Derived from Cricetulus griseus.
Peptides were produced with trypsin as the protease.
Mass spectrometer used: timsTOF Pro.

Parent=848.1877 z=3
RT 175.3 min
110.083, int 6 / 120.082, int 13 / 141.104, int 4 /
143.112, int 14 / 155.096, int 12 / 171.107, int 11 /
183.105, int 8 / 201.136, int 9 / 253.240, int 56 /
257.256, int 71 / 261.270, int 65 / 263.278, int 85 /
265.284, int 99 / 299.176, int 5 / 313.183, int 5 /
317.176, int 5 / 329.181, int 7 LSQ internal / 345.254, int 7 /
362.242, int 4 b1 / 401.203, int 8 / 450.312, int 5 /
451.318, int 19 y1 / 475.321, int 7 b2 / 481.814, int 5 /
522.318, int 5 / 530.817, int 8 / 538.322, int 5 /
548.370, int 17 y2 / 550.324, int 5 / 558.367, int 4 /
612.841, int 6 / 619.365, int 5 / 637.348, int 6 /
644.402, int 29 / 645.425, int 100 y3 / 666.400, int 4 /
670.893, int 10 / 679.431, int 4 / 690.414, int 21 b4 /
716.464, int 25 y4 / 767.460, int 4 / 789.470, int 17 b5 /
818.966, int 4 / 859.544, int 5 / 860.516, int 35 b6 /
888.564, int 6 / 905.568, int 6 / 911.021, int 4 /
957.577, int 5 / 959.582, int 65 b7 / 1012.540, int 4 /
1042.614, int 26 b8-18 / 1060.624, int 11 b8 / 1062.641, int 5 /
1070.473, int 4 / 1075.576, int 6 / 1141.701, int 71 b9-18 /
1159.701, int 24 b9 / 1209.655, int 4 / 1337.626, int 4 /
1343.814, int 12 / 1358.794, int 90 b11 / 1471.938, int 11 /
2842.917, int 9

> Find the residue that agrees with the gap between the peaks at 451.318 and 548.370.
Gap 97.052: proline (P), residue mass 97.053.

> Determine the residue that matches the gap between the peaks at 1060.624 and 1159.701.
gap=99.077; residue=valine (V); residue mass=99.068

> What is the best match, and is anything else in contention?
[TMTpro]-GLSQVAVTVQALLELAPPK[TMTpro] [99%]

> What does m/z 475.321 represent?
Assignment for m/z 475.321: b2, i.e. the first 2 residues (GL), charge 1+.